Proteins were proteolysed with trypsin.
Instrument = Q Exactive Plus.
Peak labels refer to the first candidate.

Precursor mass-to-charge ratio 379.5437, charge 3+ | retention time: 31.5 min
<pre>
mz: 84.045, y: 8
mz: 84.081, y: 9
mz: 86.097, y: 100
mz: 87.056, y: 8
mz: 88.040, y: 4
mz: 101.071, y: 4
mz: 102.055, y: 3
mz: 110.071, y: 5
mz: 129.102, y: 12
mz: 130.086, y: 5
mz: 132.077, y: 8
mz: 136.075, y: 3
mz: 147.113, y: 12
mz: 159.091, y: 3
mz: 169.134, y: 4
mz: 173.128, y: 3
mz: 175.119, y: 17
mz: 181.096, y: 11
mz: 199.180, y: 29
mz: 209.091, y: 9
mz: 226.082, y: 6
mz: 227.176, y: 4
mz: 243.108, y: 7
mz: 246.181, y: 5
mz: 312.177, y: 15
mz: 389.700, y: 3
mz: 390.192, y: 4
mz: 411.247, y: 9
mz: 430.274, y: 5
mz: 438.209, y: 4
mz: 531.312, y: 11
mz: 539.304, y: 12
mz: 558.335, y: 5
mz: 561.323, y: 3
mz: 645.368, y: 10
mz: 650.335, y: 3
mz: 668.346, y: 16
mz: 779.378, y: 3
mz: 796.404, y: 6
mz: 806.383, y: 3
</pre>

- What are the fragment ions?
  175.119 y1, 312.177 y2, 411.247 y3, 539.304 y4, 668.346 y5, 796.404 y6, 227.176 b2, 650.335 y5-H2O, 779.378 y6-NH3, 389.700 y6-H2O²⁺, 390.192 y6-NH3²⁺, 199.180 a2, 243.108 internal-NQ, 84.045 imm(E-H2O), 86.097 imm(L/I), 87.056 imm(N), 101.071 imm(Q), 102.055 imm(E), 110.071 imm(H)

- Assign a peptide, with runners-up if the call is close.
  {"LINQEQVHR": "99%"}